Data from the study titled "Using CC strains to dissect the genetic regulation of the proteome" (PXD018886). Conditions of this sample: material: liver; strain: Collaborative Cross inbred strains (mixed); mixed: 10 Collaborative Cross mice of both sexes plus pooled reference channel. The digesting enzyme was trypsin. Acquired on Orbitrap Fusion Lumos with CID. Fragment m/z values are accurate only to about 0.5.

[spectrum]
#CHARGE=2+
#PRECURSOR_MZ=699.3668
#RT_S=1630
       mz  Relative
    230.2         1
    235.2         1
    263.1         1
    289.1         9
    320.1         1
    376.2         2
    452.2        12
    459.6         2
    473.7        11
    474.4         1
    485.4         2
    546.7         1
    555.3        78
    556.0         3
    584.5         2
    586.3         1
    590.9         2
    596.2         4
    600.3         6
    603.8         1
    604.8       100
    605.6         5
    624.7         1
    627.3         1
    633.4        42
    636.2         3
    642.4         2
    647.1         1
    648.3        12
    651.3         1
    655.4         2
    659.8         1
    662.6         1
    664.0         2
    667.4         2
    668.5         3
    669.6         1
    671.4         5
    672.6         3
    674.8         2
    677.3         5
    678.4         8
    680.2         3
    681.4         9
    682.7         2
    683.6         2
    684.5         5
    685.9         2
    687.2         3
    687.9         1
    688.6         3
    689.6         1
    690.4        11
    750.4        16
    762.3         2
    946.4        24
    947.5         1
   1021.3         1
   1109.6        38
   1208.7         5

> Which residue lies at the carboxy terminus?
N (asparagine).

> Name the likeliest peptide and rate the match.
[TMT6plex]-FSTANPVYVGN
Match probability: 0.99

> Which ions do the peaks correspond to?
b8 at 1109.6, b7 at 946.4, b5 at 750.4, y4 at 452.2, y6 at 648.3, p-H2O++ at 690.4, y3 at 289.1, b9 at 1208.7, b4 at 636.2, y7 at 762.3, b7 M+1 at 947.5

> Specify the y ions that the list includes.
y3, y4, y6 and y7.

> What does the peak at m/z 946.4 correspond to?
At m/z 946.4: b7, corresponding to the first 7 residues (FSTANPV), charge 1+.